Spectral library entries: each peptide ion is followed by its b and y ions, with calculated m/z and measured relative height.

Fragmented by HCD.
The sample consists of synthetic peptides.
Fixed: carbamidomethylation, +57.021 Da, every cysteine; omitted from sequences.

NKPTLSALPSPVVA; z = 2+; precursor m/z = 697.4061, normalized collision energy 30
[
mz 189.123 intensity 46 y2
mz 243.145 intensity 16 b2
mz 340.198 intensity 2 b3
mz 356.703 intensity 3 b7^2
mz 385.245 intensity 38 y4
mz 413.245 intensity 9 b8^2
mz 441.246 intensity 2 b4
mz 461.771 intensity 6 b9^2
mz 472.277 intensity 3 y5
mz 505.287 intensity 5 b10^2
mz 553.814 intensity 12 b11^2
mz 554.330 intensity 11 b5
mz 569.329 intensity 43 y6
mz 603.348 intensity 12 b12^2
mz 641.362 intensity 5 b6
mz 652.882 intensity 3 b13^2
mz 682.413 intensity 5 y7
mz 712.399 intensity 19 b7
mz 825.483 intensity 100 b8
mz 922.536 intensity 4 b9
mz 1009.568 intensity 38 b10
mz 1151.667 intensity 4 y12
mz 1205.689 intensity 47 b12
]

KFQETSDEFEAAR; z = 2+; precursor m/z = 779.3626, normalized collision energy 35
[
mz 175.119 intensity 51 y1
mz 246.156 intensity 18 y2
mz 276.171 intensity 32 b2
mz 317.193 intensity 51 y3
mz 404.229 intensity 23 b3
mz 446.236 intensity 18 y4
mz 533.272 intensity 7 b4
mz 593.304 intensity 46 y5
mz 634.320 intensity 4 b5
mz 722.347 intensity 81 y6
mz 836.378 intensity 7 b7
mz 837.374 intensity 33 y7
mz 924.406 intensity 65 y8
mz 965.421 intensity 5 b8
mz 1025.453 intensity 100 y9
mz 1112.490 intensity 2 b9
mz 1154.496 intensity 84 y10
mz 1241.532 intensity 2 b10
mz 1282.555 intensity 61 y11
mz 1429.623 intensity 28 y12
]

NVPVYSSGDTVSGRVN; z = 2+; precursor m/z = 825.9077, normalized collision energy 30
[
mz 133.061 intensity 5 y1
mz 214.119 intensity 25 b2
mz 311.171 intensity 8 b3
mz 445.252 intensity 9 y4
mz 532.284 intensity 22 y5
mz 621.291 intensity 7 y12^2
mz 631.352 intensity 7 y6
mz 660.335 intensity 4 b6
mz 710.347 intensity 6 b14^2
mz 719.352 intensity 100 y14^2
mz 732.400 intensity 18 y7
mz 847.427 intensity 7 y8
mz 904.448 intensity 22 y9
mz 991.480 intensity 31 y10
mz 1078.512 intensity 50 y11
mz 1241.576 intensity 74 y12
mz 1340.644 intensity 11 y13
mz 1437.697 intensity 50 y14
]

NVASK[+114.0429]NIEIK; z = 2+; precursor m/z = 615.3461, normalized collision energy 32
[
mz 147.113 intensity 11 y1
mz 214.119 intensity 35 b2
mz 260.197 intensity 11 y2
mz 285.156 intensity 12 b3
mz 372.188 intensity 1 b4
mz 389.239 intensity 6 y3
mz 429.756 intensity 2 y6^2
mz 473.272 intensity 6 y7^2
mz 502.324 intensity 4 y4
mz 508.790 intensity 16 y8^2
mz 558.325 intensity 10 y9^2
mz 616.366 intensity 12 y5
mz 841.453 intensity 1 b7
mz 858.504 intensity 9 y6
mz 945.536 intensity 39 y7
mz 970.495 intensity 2 b8
mz 1016.573 intensity 100 y8
mz 1083.579 intensity 1 b9
]